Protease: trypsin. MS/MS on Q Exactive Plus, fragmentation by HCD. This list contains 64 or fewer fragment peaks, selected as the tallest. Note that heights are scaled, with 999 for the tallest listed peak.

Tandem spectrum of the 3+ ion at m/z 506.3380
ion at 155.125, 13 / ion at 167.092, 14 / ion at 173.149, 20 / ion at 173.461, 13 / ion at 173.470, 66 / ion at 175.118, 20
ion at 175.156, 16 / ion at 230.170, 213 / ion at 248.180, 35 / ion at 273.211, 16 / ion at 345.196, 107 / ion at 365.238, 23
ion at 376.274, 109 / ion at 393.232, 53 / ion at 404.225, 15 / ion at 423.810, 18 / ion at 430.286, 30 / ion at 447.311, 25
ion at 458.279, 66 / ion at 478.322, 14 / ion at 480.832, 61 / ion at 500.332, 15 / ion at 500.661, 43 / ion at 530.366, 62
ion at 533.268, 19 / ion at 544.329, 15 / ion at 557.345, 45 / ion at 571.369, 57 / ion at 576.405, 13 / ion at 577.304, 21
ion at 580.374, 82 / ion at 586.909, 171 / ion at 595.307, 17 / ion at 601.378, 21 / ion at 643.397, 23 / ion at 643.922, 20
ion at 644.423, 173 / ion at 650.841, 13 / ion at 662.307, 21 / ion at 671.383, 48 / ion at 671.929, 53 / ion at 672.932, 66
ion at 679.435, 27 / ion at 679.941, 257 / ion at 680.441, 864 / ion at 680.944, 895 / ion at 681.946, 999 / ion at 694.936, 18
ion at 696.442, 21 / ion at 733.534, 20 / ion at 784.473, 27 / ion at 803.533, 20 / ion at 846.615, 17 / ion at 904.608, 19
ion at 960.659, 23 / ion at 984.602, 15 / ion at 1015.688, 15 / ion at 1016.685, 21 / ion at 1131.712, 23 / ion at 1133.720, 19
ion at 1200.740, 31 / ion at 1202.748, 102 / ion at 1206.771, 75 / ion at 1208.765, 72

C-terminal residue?
It is lysine (K).

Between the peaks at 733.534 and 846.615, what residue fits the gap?
The two peaks differ by 113.081; this matches leucine or isoleucine (L/I), residue mass 113.084.

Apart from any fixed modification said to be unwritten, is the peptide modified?
Yes. Modification list: a TMT 6/10/11-plex tag on the N-terminus, a TMT 6/10/11-plex tag on K6 and a TMT 6/10/11-plex tag on K7.

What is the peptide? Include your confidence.
* [TMT6plex]-DIVNLK[TMT6plex]K[TMT6plex] (prob. 99%)

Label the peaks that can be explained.
m/z 230.170: intact tag
m/z 345.196: b(1)
m/z 376.274: y(1)
m/z 423.810: y(3)^2
m/z 430.286: a(2)
m/z 458.279: b(2)
m/z 480.832: y(4)^2
m/z 500.332: p-H2O^3
m/z 500.661: p-NH3^3
m/z 530.366: y(5)^2
m/z 557.345: b(3)
m/z 571.369: b(6)^2
m/z 586.909: y(6)^2
m/z 733.534: y(2)
m/z 784.473: b(5)
m/z 846.615: y(3)
m/z 960.659: y(4)